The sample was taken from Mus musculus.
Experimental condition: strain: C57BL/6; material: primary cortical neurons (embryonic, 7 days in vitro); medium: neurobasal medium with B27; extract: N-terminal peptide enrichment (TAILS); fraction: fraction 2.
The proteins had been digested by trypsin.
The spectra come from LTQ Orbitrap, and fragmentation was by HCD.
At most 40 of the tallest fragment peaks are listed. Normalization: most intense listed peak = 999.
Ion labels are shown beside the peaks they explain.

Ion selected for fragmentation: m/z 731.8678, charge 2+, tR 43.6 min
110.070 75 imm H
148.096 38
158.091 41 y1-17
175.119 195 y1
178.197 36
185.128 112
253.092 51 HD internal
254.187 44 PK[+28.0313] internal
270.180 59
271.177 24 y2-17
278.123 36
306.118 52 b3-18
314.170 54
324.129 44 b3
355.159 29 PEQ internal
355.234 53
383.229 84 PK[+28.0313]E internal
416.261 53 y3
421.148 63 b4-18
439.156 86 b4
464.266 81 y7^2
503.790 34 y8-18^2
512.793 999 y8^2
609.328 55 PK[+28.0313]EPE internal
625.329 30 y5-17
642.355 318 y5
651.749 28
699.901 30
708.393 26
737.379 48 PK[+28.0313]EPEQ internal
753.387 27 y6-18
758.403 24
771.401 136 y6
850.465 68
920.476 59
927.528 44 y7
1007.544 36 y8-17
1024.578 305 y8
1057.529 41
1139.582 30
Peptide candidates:
- EGHDPK[+28.0313]EPEQLR (90%)
Modifications: dimethylation on K6
Calculated mass: 1461.7212 Da
Mass error: -0.1 ppm
Matched intensity: 81%
Bond coverage: 7 of 11
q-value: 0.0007